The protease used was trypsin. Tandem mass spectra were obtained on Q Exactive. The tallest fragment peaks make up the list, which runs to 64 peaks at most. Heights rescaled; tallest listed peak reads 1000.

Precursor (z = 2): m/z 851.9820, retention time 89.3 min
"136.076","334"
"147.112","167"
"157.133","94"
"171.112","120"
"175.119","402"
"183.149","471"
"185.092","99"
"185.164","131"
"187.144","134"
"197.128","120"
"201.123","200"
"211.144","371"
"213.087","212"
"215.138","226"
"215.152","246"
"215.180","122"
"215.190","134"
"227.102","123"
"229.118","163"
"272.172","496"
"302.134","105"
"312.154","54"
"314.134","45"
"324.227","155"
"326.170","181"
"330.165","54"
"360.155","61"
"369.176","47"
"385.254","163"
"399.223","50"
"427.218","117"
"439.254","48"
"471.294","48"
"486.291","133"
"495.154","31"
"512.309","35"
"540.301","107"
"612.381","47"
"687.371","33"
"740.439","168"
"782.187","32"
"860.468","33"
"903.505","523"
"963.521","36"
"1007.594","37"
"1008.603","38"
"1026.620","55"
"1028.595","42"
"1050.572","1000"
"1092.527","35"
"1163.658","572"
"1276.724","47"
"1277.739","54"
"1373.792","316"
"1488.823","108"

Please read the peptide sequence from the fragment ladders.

The precursor has m/z 851.9820 and charge 2+, which gives a neutral mass of 1701.949 Da.

y series, read from the C-terminus, beginning at water plus a proton (19.018):
y1 175.119: +156.101 = R
y2 272.172: +97.053 = P
y3 385.254: +113.082 = L/I
y5 612.381: +227.127 = a gap that could be A + R, or L/I + N, or Q + V
y6 740.439: +128.058 = Q
y7 903.505: +163.066 = Y
y8 1050.572: +147.067 = F
y9 1163.658: +113.086 = L/I
y11 1373.792: +210.134 = a gap that could be L/I + P
y12 1488.823: +115.031 = D
End of the y ladder to MH+: 214.13 = a gap that could be L/I + T

b fragments, read from the N-terminus, starting with one proton (1.007):
b2 215.138: +214.131 = a gap that could be L/I + T
b3 330.165: +115.027 = D
b4 427.218: +97.053 = P
b5 540.301: +113.083 = L/I
b? 963.521: +423.220 = a gap of unknown composition

The steps fix [214.131]DPLLFYQ[227.127]LPR, where a mass stands for residues that they leave open. L = Leu or Ile.

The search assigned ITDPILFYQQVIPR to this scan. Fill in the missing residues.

214.131 = IT (calculated 214.132)
227.127 = QV (calculated 227.127)
Whole peptide: calculated 1701.945 Da, measured 1701.949.

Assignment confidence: secure, 99%
Ion assignments: y1 = 175.119, y2 = 272.172, y3 = 385.254, y5 = 612.381, y6 = 740.439, y7 = 903.505, y8 = 1050.572, y9 = 1163.658, y11 = 1373.792, y12 = 1488.823, b2 = 215.138, b3 = 330.165, b4 = 427.218, b5 = 540.301, b8 = 963.521, b2-18 = 197.128, b3-18 = 312.154, a2 = 187.144, a4 = 399.223, a5 = 512.309, internal-PI-28 = 183.149, internal-DP-28 = 185.092, internal-PI = 211.144, internal-DP = 213.087, internal-TDP = 314.134, internal-PIL = 324.227, internal-DPI = 326.170, internal-DPIL = 439.254, internal-PILF = 471.294, imm. Y = 136.076